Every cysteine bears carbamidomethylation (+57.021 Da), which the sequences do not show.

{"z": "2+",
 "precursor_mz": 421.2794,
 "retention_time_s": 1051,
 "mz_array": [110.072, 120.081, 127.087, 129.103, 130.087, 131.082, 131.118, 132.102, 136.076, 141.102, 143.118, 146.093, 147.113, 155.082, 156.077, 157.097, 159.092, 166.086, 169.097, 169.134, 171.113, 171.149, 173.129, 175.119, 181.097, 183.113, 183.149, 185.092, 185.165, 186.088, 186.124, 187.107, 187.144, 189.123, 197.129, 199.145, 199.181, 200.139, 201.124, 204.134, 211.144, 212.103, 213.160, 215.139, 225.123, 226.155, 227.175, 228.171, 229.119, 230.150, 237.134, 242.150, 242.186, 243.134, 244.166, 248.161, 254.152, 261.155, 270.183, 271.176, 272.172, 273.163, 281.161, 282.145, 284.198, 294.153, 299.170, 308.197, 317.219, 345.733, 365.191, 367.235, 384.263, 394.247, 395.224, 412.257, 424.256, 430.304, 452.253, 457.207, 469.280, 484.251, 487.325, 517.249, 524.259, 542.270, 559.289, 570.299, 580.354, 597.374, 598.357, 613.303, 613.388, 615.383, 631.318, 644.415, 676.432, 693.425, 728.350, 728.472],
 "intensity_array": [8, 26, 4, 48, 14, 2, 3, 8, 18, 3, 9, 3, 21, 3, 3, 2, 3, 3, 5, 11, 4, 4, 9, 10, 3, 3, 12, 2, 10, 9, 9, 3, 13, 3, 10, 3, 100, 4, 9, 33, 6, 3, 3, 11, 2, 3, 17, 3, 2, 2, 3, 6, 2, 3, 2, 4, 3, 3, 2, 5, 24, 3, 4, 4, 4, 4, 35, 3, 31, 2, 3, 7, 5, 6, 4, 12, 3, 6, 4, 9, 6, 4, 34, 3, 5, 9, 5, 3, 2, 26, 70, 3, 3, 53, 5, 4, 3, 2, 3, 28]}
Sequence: IIQGLLGK - 99%
Matched intensity: 57%
Bond coverage: 7 of 7
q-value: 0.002
Source protein: Phenylalanine--tRNA ligase beta subunit (FRS1, P15624)
Residues: 503-510
Organism: Saccharomyces cerevisiae
Measured neutral mass: 840.544 Da
Termini: one end was not made by the enzyme
Assigned peaks: 129.103 [y1-H2O]; 130.087 [y1-NH3]; 143.118 [GL-CO internal]; 147.113 [y1]; 171.113 [GL internal]; 186.088 [QG internal]; 186.124 [y2-H2O]; 187.107 [y2-NH3]; 199.181 [a2]; 204.134 [y2]; 227.175 [b2]; 242.150 [IQ internal]; 244.166 [y5++]; 284.198 [GLL internal]; 299.170 [IQG internal]; 308.197 [y6++]; 317.219 [y3]; 384.263 [a4]; 394.247 [b4-H2O]; 412.257 [b4]; 430.304 [y4]; 487.325 [y5]; 598.357 [y6-NH3]; 615.383 [y6]; 728.472 [y7]

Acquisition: Source species: Saccharomyces cerevisiae. Peptides were generated by digestion with trypsin. Setup: Q Exactive HF, HCD.